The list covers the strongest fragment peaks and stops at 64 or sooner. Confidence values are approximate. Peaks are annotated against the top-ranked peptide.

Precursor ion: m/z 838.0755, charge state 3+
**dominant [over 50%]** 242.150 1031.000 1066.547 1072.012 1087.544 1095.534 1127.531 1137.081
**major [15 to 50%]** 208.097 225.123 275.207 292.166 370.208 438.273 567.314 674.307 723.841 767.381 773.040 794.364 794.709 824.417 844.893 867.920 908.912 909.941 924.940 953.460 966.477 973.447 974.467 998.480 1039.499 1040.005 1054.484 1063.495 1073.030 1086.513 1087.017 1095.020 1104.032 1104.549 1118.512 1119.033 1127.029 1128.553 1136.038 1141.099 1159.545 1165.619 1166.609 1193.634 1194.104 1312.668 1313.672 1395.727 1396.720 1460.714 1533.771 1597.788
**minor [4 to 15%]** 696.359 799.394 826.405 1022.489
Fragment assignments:
mz,ion
275.207,y2
438.273,y3
567.314,y4
696.359,y5
824.417,y6
953.460,y7
1066.547,y8
1165.619,y9
1312.668,y10
924.940,y14 2+
998.480,y15 2+
1072.012,y16 2+
1136.038,y17 2+
242.150,b2
370.208,b3
674.307,b10 2+
723.841,b11 2+
844.893,b13 2+
908.912,b14 2+
973.447,b15 2+
1395.727,y11-CH4SO
966.477,y15-CH4SO 2+
1040.005,y16-CH4SO 2+
1063.495,y16-NH3 2+
1104.032,y17-CH4SO 2+
1127.029,y17-H2O 2+
1127.531,y17-NH3 2+
225.123,b2-NH3
292.166,int(YK)
1313.672,y10 isotope
1396.720,y11-CH4SO isotope
Suggested sequence: LQQFFN(deam)HHM(ox)FVLEQEEYKK (less likely)
Precursor neutral mass: 2511.205 Da

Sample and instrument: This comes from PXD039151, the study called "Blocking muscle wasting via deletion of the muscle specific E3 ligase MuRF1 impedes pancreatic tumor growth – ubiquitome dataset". Taxonomy: Mus musculus. The sample: material: tibialis anterior muscle (pooled); extract: diGly (K-ε-GG) ubiquitin remnant peptide enrichment. Digestion protease: trypsin. Setup: Orbitrap Fusion Lumos, HCD.